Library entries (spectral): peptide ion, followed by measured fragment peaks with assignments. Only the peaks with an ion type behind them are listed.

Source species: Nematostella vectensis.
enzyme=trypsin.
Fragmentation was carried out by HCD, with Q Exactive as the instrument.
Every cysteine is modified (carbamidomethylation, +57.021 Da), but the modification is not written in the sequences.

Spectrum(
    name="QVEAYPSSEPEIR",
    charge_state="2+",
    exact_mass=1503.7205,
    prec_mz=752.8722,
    peakList={914.46: (100, "y8"), 200.14: (25, "a2"), 340.15: (23, "b3-17"), 411.19: (22, "b4-17"), 1277.61: (19, "y11"), 1077.53: (16, "y9"), 228.13: (13, "b2"), 514.30: (12, "y4"), 410.20: (12, "b4-18"), 428.22: (11, "b4"), 743.86: (11, "p-18^2"), 1148.57: (10, "y10"), 201.09: (10, "internal-EA"), 357.18: (10, "b3"), 136.08: (10, "imm(Y)"), 211.11: (10, "b2-17"), 210.12: (8, "b2-18"), 573.27: (7, "b5-18"), 288.21: (7, "y2"), 339.17: (6, "b3-18"), 457.74: (5, "y8^2"), 175.12: (5, "y1"), 817.40: (4, "y7"), 591.28: (4, "b5"), 563.29: (4, "a5"), 991.45: (3, "b9"), 730.37: (3, "y6"), 643.34: (1, "y5"), 497.28: (1, "y4-17"), 340.19: (1, "internal-PEI"), 896.44: (1, "y8-18")}
)
Est. probability: 0.99